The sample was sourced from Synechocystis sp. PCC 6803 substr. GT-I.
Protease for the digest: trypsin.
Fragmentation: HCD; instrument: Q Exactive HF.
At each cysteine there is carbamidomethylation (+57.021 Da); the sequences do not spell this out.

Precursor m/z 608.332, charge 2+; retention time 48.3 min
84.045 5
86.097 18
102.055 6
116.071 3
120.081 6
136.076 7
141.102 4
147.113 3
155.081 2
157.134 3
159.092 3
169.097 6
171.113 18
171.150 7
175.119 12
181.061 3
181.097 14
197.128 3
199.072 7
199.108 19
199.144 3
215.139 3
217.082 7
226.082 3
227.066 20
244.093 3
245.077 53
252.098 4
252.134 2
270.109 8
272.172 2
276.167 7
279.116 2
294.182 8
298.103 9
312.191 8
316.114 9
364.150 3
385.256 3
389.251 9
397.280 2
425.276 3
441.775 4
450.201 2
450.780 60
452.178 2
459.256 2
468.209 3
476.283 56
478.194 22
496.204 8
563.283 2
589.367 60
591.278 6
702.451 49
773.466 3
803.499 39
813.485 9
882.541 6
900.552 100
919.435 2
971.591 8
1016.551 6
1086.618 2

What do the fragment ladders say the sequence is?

The 2+ precursor at m/z 608.332 corresponds to a neutral mass of 1214.649 Da.

The y-ion series, read from the C-terminus, with a start of 19.018 (water plus a proton):
y1 175.119: +156.101 = R
y2 276.167: +101.048 = T
y3 389.251: +113.084 = L/I
y4 476.283: +87.032 = S
y5 589.367: +113.084 = L/I
y6 702.451: +113.084 = L/I
y7 803.499: +101.048 = T
y8 900.552: +97.053 = P
y9 971.591: +71.039 = A
y10 1086.618: +115.027 = a mass that would fit D
Beyond the last y ion, up to the whole peptide (MH+): 129.04 = E

b ions in order from the N-terminus, measured from a proton (1.007):
b2 245.077: +244.070 = a gap (could be D + E, or M(+15.99) + P, in either order)
b3 316.114: +71.037 = A

Partial sequence: E[115.027 Da]APTLLSLTR. Any L could be I.

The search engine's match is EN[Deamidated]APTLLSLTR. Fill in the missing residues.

- N[Deamidated]: calculated 115.027, observed 115.027
Whole peptide: calculated 1214.651 Da, measured 1214.649.

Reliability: secure
Assignments: y1 = 175.119; y2 = 276.167; y3 = 389.251; y4 = 476.283; y5 = 589.367; y6 = 702.451; y7 = 803.499; y8 = 900.552; y8++ = 450.780; y9 = 971.591; y10 = 1086.618; b2 = 245.077; b3 = 316.114; y4-NH3 = 459.256; y8-H2O = 882.541; y8-H2O++ = 441.775; b2-H2O = 227.066; b3-H2O = 298.103; b5-H2O = 496.204; a1 = 102.055; a2 = 217.082; int AP-CO = 141.102; int AP = 169.097; int PT-CO = 171.113; int PT-H2O = 181.097; int TL-H2O = 197.128; int PT = 199.108; int TL = 215.139; int PTL-H2O = 294.182; int PTL = 312.191; int PTLL = 425.276; imm E-H2O = 84.045; imm L/I = 86.097